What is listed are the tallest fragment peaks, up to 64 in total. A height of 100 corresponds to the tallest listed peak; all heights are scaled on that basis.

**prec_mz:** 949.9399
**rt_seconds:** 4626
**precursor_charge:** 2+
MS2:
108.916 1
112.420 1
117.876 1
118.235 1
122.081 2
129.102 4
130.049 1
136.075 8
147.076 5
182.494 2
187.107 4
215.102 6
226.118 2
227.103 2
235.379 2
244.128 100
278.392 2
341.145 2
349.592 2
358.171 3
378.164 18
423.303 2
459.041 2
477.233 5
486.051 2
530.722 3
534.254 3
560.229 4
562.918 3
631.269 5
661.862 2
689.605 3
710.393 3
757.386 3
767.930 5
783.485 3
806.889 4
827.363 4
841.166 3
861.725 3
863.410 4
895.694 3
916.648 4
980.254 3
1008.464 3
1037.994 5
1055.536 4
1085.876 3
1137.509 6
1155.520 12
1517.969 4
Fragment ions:
147.076	y1 +Q
244.128	y2 +P
358.171	y3 +N
560.229	y5 +DS
631.269	y6 +A
215.102	b2 +DV
378.164	b3 +Y
477.233	b4 +V
534.254	b5 +G
1155.520	b10
130.049	y1-NH3
226.118	y2-H2O
227.103	y2-NH3
341.145	y3-NH3
1008.464	b9-H2O
1137.509	b10-H2O
187.107	a2
136.075	immonium Y
Putative peptide: DVYVGYESLELADSNPQ
ID confidence: 99%
Chemical formula: C83H123N19O32; Cleavages seen: 10 of 16; Protein's organism: Bos taurus; Measured neutral mass: 1897.865 Da; Order not fixed by the main ion series: D1-V2, Y6-E10, D13-S14

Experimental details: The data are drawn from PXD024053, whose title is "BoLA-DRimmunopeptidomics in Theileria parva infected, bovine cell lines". Sample source (organism): Bos taurus. Immunopeptidomics of Theileria parva-infected bovine lymphocyte cell lines with defined BoLA genotypes, to identify parasite peptides presented by BoLA-I and BoLA-DR as candidate T-cell antigens. These runs hold BoLA-DR (ILA-21) eluted peptides from individual cell lines, split into pooled odd and even HPLC fractions. No protease step here; the peptides were measured undigested.